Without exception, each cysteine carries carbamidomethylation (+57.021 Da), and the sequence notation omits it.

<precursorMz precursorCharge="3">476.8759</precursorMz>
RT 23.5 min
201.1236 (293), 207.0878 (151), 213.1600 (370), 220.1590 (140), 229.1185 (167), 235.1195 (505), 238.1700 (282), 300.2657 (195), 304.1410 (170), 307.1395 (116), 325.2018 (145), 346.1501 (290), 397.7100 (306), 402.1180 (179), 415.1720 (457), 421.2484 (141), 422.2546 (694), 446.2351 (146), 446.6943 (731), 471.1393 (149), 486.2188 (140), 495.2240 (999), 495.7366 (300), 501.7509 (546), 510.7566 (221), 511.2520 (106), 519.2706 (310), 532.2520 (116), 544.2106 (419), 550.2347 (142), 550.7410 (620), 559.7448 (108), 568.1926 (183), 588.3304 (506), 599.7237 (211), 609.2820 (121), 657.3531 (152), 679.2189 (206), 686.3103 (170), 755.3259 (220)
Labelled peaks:
int. VE-CO	201.1236
b2	213.1600
y2-H2O	220.1590
int. VE	229.1185
int. PH	235.1195
y2	238.1700
y3	325.2018
int. PHS(ph)	402.1180
b4-H2O	421.2484
y4	422.2546
y8-H3PO4 2+	446.6943
y9-H3PO4 2+	495.2240
y9 2+	544.2106
y10-H3PO4 2+	559.7448
y6-H3PO4	588.3304
y10-H2O 2+	599.7237
y11-H3PO4 2+	609.2820
y6	686.3103
y7-H3PO4	755.3259
Match: LVEPHS(ph)PS(ph)PSSK(+4)
Estimated confidence: 99%
Modified residues: phosphorylation on S6, phosphorylation on S8 and a SILAC label on K12
Monoisotopic mass: 1427.6037 Da
From protein: Zinc finger protein 609 (ZNF609, O15014)
Position in protein: 571-582
Protein's organism: Homo sapiens
Measured neutral mass: 1427.606 Da
Order not fixed by the main ion series: L1-V2, P4-S6, P7-S8, S11-K12

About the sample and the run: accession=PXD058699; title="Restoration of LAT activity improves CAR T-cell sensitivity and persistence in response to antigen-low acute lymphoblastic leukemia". The specimen is from Homo sapiens. Sample details: strain: Jurkat (CD22BBz CAR clone) co-incubated with NALM6; material: cells; time: 15 min co-incubation; extract: phosphopeptides (TiO2 and Fe-NTA enrichment); fraction: high pH fraction 5. Proteins were proteolysed with trypsin. The instrument was Q Exactive HF-X, and the fragmentation method was HCD.